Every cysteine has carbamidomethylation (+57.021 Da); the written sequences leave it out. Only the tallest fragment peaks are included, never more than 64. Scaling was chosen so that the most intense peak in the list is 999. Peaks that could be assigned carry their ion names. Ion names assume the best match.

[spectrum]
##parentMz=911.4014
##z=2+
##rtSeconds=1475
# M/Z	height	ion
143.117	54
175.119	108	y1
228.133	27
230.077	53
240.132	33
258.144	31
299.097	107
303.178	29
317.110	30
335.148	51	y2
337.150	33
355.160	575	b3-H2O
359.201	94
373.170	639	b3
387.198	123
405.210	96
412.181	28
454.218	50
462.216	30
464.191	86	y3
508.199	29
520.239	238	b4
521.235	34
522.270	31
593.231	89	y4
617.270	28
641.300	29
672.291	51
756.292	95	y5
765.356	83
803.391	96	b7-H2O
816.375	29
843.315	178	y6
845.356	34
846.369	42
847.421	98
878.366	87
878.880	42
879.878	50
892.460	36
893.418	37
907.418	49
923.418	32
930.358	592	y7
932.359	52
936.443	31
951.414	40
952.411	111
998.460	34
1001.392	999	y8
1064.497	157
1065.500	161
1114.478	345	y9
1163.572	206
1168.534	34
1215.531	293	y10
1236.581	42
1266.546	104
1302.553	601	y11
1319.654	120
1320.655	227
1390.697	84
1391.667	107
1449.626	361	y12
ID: [Acetyl]-DSKFSTIASSYEECR
Match probability: 0.98
Alternatives: -
Monoisotopic mass: 1820.7887 Da; Backbone bonds with an ion: 12 of 14; Protein's organism: Homo sapiens

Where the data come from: Sampled organism(s): Homo sapiens. Protein amino groups acetylated, ubiquitin removed by USP2 catalytic core, freed lysine amines chemically tagged; ubiquitinated peptides isolated by COFRADIC fractionation; LC-MS/MS on Q Exactive. The sample: run type: fraction series; strain: Jurkat; material: cell lysate; extract: ubiquitinated peptides (COFRADIC enrichment); method: Q Exactive. Peptides were fragmented with HCD.